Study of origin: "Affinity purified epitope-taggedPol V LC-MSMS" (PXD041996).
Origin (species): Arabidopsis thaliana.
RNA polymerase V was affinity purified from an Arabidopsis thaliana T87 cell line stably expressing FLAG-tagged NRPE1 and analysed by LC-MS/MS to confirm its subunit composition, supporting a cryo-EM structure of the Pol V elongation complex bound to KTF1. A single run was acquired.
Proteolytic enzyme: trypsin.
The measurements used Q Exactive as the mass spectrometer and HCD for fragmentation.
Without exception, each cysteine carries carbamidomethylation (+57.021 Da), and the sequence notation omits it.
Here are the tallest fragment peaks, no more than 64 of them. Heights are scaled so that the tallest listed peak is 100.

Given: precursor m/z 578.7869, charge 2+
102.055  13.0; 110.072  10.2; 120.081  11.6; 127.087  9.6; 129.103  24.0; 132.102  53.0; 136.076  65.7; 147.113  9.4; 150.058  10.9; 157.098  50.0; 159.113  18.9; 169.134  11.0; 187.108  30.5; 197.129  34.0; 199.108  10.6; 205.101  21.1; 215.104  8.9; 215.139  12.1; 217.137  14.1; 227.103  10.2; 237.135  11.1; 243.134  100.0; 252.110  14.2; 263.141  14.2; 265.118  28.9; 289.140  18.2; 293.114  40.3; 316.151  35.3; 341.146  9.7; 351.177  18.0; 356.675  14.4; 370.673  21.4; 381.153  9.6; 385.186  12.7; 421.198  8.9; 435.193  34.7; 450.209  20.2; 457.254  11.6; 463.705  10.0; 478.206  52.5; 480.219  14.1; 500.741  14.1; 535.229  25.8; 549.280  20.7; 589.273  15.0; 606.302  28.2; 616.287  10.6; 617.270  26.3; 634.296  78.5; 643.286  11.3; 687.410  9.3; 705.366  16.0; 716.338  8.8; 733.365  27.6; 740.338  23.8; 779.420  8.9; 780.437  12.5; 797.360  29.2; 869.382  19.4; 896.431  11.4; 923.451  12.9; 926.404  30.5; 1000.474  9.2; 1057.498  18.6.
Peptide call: VGPENHVYEL
Posterior probability: 0.99
Elemental formula: C52H77N13O17
Mass error: +2.8 ppm
Bond coverage: 6 of 9
Peak labels:
102.055  13.0 (immonium E); 110.072  10.2 (immonium H); 120.081  11.6 (?); 127.087  9.6 (?); 129.103  24.0 (a2); 132.102  53.0 (y1); 136.076  65.7 (immonium Y); 147.113  9.4 (?); 150.058  10.9 (?); 157.098  50.0 (b2); 159.113  18.9 (?); 169.134  11.0 (?); 187.108  30.5 (?); 197.129  34.0 (?); 199.108  10.6 (?); 205.101  21.1 (?); 215.104  8.9 (?); 215.139  12.1 (?); 217.137  14.1 (?); 227.103  10.2 (?); 237.135  11.1 (?); 243.134  100.0 (y2-H2O); 252.110  14.2 (?); 263.141  14.2 (?); 265.118  28.9 (?); 289.140  18.2 (?); 293.114  40.3 (?); 316.151  35.3 (?); 341.146  9.7 (internal PEN); 351.177  18.0 (internal NHV); 356.675  14.4 (?); 370.673  21.4 (?); 381.153  9.6 (internal ENH); 385.186  12.7 (?); 421.198  8.9 (?); 435.193  34.7 (?); 450.209  20.2 (?); 457.254  11.6 (?); 463.705  10.0 (?); 478.206  52.5 (internal PENH); 480.219  14.1 (internal ENHV); 500.741  14.1 (y8^2); 535.229  25.8 (?); 549.280  20.7 (?); 589.273  15.0 (?); 606.302  28.2 (a6); 616.287  10.6 (b6-H2O); 617.270  26.3 (b6-NH3); 634.296  78.5 (b6); 643.286  11.3 (?); 687.410  9.3 (?); 705.366  16.0 (a7); 716.338  8.8 (b7-NH3); 733.365  27.6 (b7); 740.338  23.8 (internal PENHVY); 779.420  8.9 (?); 780.437  12.5 (?); 797.360  29.2 (?); 869.382  19.4 (?); 896.431  11.4 (b8); 923.451  12.9 (?); 926.404  30.5 (?); 1000.474  9.2 (y8); 1057.498  18.6 (y9).